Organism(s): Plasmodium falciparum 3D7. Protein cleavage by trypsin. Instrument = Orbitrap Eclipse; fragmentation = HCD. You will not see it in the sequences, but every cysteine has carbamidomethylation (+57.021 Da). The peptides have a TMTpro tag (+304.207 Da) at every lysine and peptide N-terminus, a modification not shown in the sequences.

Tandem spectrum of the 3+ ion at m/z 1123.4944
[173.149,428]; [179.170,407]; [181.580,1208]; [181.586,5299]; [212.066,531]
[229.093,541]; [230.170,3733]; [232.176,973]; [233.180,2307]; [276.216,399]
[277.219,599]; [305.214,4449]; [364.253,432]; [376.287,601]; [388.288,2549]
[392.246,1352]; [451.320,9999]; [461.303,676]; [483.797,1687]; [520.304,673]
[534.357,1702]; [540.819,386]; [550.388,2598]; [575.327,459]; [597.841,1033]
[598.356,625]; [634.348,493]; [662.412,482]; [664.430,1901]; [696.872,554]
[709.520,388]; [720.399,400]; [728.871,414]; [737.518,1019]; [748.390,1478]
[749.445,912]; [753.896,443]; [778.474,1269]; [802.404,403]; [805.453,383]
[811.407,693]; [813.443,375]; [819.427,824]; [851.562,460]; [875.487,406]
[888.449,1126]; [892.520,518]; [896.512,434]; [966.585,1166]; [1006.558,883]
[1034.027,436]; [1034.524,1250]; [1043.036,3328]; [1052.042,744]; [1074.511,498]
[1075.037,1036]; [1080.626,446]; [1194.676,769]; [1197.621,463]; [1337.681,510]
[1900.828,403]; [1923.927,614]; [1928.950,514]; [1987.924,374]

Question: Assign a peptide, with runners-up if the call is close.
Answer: KNDNNM[+15.9949]DNDS[+79.9663]S[+79.9663]DNNNNNNVK, probability 99%

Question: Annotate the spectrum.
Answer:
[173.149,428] [unknown]; [179.170,407] [unknown]; [181.580,1208] [unknown]; [181.586,5299] [unknown]; [212.066,531] [unknown]
[229.093,541] [unknown]; [230.170,3733] [unknown]; [232.176,973] [unknown]; [233.180,2307] [unknown]; [276.216,399] [unknown]
[277.219,599] [unknown]; [305.214,4449] [intact tag]; [364.253,432] [unknown]; [376.287,601] [unknown]; [388.288,2549] [unknown]
[392.246,1352] [unknown]; [451.320,9999] [y1]; [461.303,676] [unknown]; [483.797,1687] [b3++]; [520.304,673] [unknown]
[534.357,1702] [unknown]; [540.819,386] [b4++]; [550.388,2598] [y2]; [575.327,459] [unknown]; [597.841,1033] [b5++]
[598.356,625] [unknown]; [634.348,493] [unknown]; [662.412,482] [unknown]; [664.430,1901] [y3]; [696.872,554] [unknown]
[709.520,388] [a1]; [720.399,400] [unknown]; [728.871,414] [b7++]; [737.518,1019] [b1]; [748.390,1478] [unknown]
[749.445,912] [unknown]; [753.896,443] [unknown]; [778.474,1269] [y4]; [802.404,403] [unknown]; [805.453,383] [unknown]
[811.407,693] [unknown]; [813.443,375] [unknown]; [819.427,824] [unknown]; [851.562,460] [b2]; [875.487,406] [y5-NH3]
[888.449,1126] [unknown]; [892.520,518] [y5]; [896.512,434] [unknown]; [966.585,1166] [b3]; [1006.558,883] [y6]
[1034.027,436] [unknown]; [1034.524,1250] [unknown]; [1043.036,3328] [unknown]; [1052.042,744] [unknown]; [1074.511,498] [unknown]
[1075.037,1036] [unknown]; [1080.626,446] [b4]; [1194.676,769] [b5]; [1197.621,463] [unknown]; [1337.681,510] [unknown]
[1900.828,403] [unknown]; [1923.927,614] [unknown]; [1928.950,514] [unknown]; [1987.924,374] [unknown]

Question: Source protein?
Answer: Phosphoinositide phospholipase C (PF3D7_1013500, Q8IJR0), residues 912 to 931.

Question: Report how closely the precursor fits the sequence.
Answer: The theoretical m/z is 1123.4938, which gives an error of +0.6 ppm.

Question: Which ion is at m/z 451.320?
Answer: m/z 451.320 is assigned as y1, that is, the last residue (K), charge 1+.

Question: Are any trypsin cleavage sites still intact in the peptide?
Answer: After K1; 1 in total.